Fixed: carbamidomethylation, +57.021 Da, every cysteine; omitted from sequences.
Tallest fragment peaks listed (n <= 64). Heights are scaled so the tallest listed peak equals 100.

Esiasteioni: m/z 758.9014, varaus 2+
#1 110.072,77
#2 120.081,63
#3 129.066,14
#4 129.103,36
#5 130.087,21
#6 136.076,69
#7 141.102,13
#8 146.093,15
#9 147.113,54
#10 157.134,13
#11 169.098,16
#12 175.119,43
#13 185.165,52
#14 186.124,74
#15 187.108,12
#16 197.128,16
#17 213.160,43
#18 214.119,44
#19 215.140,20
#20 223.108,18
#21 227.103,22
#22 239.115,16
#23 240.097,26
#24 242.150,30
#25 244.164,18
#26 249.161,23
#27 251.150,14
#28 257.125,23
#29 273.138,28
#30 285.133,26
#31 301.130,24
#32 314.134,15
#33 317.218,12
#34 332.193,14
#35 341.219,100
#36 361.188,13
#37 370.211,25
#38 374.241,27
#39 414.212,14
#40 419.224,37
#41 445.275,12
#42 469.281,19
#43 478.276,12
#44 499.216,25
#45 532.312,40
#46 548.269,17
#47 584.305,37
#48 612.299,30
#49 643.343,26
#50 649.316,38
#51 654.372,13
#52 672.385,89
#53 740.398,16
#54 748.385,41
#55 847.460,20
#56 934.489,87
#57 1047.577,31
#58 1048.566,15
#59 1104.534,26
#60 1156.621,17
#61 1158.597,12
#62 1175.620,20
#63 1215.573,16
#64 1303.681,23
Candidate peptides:
1. NVFGANEIPPHPPK (99%)
Intensity explained: 35% | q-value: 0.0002 | Protein's organism: Caenorhabditis elegans | Precursor neutral mass: 1515.788 Da
Fragment ions: 110.07 (imm H); 120.08 (imm F); 129.10 (y1-H2O); 130.09 (y1-NH3); 147.11 (y1); 186.12 (a2); 214.12 (b2); 244.16 (y2); 341.22 (y3); 361.19 (b3); 478.28 (y4); 643.34 (y12-H2O++); 672.39 (y6); 1156.62 (y11); 1303.68 (y12)

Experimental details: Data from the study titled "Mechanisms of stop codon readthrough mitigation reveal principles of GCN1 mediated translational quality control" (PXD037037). Organisms in this study: Caenorhabditis elegans and Homo sapiens. The peptides result from digestion with trypsin. Data were collected with HCD fragmentation on Q Exactive HF.